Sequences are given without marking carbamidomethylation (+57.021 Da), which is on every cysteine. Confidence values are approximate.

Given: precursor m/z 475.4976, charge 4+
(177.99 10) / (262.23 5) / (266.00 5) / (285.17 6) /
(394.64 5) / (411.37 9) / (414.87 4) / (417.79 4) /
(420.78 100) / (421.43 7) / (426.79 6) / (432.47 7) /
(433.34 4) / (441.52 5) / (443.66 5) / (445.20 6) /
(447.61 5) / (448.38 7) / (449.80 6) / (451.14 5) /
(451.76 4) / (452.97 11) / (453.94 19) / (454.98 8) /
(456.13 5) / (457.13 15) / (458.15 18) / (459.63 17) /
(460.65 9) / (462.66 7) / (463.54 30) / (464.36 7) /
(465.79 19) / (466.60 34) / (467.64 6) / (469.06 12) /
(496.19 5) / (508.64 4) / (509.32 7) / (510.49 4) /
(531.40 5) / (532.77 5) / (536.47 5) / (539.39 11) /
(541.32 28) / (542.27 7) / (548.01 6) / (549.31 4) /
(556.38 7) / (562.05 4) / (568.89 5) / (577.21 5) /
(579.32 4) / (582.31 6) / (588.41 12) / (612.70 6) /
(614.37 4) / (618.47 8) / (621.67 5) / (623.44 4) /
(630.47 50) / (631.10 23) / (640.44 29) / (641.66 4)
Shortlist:
  HFGAAGVPGSHAKPHVSSR | 90%
Monoisotopic mass: 1897.9660 Da | Precursor error: -2.5 ppm | Explained intensity: 36% | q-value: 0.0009 | Taxon: Trypanosoma brucei | Residues the ladder does not order: H1-F2, G3-G6, P8-H15, V16-S17, S18-R19
Interpreted peaks:
(177.99 10) <none> / (262.23 5) <y2> / (266.00 5) <none> / (285.17 6) <b2> /
(394.64 5) <none> / (411.37 9) <none> / (414.87 4) <none> / (417.79 4) <none> /
(420.78 100) <y12^3+> / (421.43 7) <none> / (426.79 6) <none> / (432.47 7) <none> /
(433.34 4) <none> / (441.52 5) <none> / (443.66 5) <none> / (445.20 6) <none> /
(447.61 5) <none> / (448.38 7) <y4> / (449.80 6) <none> / (451.14 5) <none> /
(451.76 4) <none> / (452.97 11) <none> / (453.94 19) <y13^3+> / (454.98 8) <none> /
(456.13 5) <none> / (457.13 15) <none> / (458.15 18) <none> / (459.63 17) <none> /
(460.65 9) <none> / (462.66 7) <none> / (463.54 30) <none> / (464.36 7) <none> /
(465.79 19) <none> / (466.60 34) <none> / (467.64 6) <none> / (469.06 12) <none> /
(496.19 5) <none> / (508.64 4) <none> / (509.32 7) <none> / (510.49 4) <none> /
(531.40 5) <none> / (532.77 5) <none> / (536.47 5) <none> / (539.39 11) <none> /
(541.32 28) <b6> / (542.27 7) <b6 isotope> / (548.01 6) <none> / (549.31 4) <none> /
(556.38 7) <none> / (562.05 4) <none> / (568.89 5) <none> / (577.21 5) <none> /
(579.32 4) <none> / (582.31 6) <none> / (588.41 12) <none> / (612.70 6) <none> /
(614.37 4) <none> / (618.47 8) <none> / (621.67 5) <none> / (623.44 4) <none> /
(630.47 50) <y12^2+> / (631.10 23) <none> / (640.44 29) <b7> / (641.66 4) <none>

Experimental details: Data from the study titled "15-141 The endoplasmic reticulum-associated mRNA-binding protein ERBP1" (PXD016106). This one is from Trypanosoma brucei. Experimental condition: material: bloodstream-form cells, affinity-purified protein complexes; extract: tandem affinity purification eluate. For digestion, trypsin was used. Instrument: LTQ Orbitrap; fragmentation: CID. Expect fragment mass errors of up to 0.5 m/z.